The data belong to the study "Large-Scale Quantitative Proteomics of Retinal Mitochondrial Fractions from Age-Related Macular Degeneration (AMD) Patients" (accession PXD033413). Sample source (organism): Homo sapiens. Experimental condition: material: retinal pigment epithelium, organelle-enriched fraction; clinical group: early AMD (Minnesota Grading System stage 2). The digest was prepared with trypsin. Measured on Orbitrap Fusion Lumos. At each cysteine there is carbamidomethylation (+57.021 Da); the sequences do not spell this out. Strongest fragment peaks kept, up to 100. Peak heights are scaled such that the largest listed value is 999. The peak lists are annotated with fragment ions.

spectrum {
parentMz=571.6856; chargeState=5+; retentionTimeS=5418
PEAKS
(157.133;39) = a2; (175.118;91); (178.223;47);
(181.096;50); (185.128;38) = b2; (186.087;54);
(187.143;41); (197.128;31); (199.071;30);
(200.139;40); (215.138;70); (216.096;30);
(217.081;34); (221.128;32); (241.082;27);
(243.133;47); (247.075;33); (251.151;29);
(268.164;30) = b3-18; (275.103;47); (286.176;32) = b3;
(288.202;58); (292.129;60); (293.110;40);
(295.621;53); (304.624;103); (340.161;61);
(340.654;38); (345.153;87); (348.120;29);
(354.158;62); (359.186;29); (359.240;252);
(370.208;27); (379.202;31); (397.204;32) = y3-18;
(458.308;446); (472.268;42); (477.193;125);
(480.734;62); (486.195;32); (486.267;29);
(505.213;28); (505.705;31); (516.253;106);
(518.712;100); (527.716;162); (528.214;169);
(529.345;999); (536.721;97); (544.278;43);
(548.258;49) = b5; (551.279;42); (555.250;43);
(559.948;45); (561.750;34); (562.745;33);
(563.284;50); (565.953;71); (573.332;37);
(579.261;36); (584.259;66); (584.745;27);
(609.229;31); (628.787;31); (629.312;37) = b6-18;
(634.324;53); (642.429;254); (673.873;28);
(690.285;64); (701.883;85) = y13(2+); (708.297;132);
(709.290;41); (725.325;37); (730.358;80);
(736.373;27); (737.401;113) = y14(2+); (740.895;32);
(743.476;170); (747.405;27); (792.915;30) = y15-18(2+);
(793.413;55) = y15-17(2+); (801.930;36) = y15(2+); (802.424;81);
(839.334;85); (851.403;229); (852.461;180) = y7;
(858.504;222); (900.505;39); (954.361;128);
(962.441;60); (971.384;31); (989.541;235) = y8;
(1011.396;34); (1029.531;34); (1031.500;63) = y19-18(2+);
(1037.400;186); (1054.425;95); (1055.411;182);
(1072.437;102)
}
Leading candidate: LATMMVQGQEYEAGGSVIHPLNLHMK (90%)
Mods: none; Chemical formula: C124H200N34O37S3; Precursor mass error: -2.1 ppm; Share of listed intensity explained: 13%; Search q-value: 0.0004; Protein: Prenylcysteine oxidase 1 (PCYOX1, Q9UHG3); Protein positions: 75-100; Observed mass: 2853.392 Da
Probable second peptide in the scan: QSEGHSVMDTLAVALR/3 at m/z 571.96, with 175.118 -> y1, 216.096 -> b2, 288.202 -> y2, 359.240 -> y3, 458.308 -> y4, 529.345 -> y5, 642.429 -> y6, 725.325 -> b7, 743.476 -> y7, 858.504 -> y8, 971.384 -> b9, 1072.437 -> b10